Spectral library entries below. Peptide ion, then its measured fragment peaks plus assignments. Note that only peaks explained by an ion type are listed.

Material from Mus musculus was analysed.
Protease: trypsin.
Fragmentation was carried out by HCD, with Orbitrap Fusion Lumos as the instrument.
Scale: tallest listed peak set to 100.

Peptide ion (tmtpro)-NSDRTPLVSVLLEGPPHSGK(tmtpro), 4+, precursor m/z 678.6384
110.071	9	Imm-H
155.081	6	internal GP
207.124	4	internal PH-CO
235.119	6	internal PH
300.155	4	internal LEG
305.215	6	tag ion
366.720	11	y(4)^2
389.215	8	b(4)^2
406.240	5	y(5)-H2O^2
415.247	11	y(5)^2
439.737	4	b(5)^2
451.320	11	y(1)
463.773	44	y(6)^2
483.279	6	y(7)-H2O^2
492.284	31	y(7)^2
508.342	38	y(2)
544.804	7	b(7)^2
556.802	4	y(8)^2
577.366	4	y(3)-H2O
594.334	10	b(8)^2
595.375	69	y(3)
613.345	5	y(9)^2
621.317	9	b(3)
628.850	10	b(9)-H2O^2
637.855	33	b(9)^2
669.887	8	y(10)^2
674.137	14	p-H2O^4
674.387	18	p-NH3^4
687.390	67	b(10)^2
706.395	5	b(17)^3
714.424	4	y(4)-H2O
732.433	28	y(4)
735.405	7	b(18)^3
743.932	100	b(11)^2
800.474	34	b(12)^2
829.488	43	y(5)
861.439	6	b(5)-NH3
864.995	37	b(13)^2
893.506	63	b(14)^2
926.539	6	y(6)
983.561	7	y(7)
1112.609	4	y(8)
Posterior probability: 99%

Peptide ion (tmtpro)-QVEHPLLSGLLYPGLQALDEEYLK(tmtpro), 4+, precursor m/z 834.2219
136.076	20	Imm-Y
155.081	21	internal PG
229.118	8	internal VE
259.092	12	internal EE
268.166	14	internal PGL
396.223	41	internal PGLQ
399.725	14	b(4)^2
451.320	79	y(1)
467.262	11	internal PGLQA
504.794	24	b(6)^2
561.334	33	b(7)^2
564.406	53	y(2)
604.853	9	b(8)^2
624.358	36	b(9)-H2O^2
633.361	45	b(9)^2
661.385	17	b(3)
689.903	93	b(10)^2
727.465	41	y(3)
746.446	100	b(11)^2
798.444	34	b(4)
827.980	62	b(12)^2
856.508	16	y(4)
985.551	11	y(5)
1100.581	16	y(6)
Posterior probability: 99%